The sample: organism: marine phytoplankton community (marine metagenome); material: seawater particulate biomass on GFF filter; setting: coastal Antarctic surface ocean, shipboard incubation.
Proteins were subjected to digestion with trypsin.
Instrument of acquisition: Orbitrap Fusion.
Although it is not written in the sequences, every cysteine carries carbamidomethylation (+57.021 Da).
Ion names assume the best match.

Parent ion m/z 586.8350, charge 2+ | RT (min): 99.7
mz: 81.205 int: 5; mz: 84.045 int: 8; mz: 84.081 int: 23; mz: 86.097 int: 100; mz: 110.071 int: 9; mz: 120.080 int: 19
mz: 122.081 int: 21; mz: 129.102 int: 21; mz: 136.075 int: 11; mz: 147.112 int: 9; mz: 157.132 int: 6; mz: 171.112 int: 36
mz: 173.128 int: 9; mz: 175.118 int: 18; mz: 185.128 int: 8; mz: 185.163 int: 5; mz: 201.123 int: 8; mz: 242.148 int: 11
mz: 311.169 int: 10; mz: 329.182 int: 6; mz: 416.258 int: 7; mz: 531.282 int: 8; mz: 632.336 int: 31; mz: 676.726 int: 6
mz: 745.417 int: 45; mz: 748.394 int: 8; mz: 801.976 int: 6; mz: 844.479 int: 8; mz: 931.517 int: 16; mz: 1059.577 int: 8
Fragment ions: y(1) +R = 175.118, y(3) +QI = 416.258, y(4) +D = 531.282, y(5) +T = 632.336, y(6) +I = 745.417, y(7) +V = 844.479, y(8) +S = 931.517, y(10) +GA = 1059.577, b(2) +LG = 171.112, b(3) +A = 242.148, b(4) +S = 329.182, b(4)-H2O = 311.169, Q-NH3 immonium = 84.045, L/I immonium = 86.097
Assignment: LGASVITDQIR
Probability: 99%
Molecular formula: C50H89N15O17
Theoretical neutral mass: 1171.6561 Da
Mass error: -0.5 ppm
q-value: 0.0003
Precursor neutral mass: 1171.655 Da
Order not shown by the fragments: Q9-I10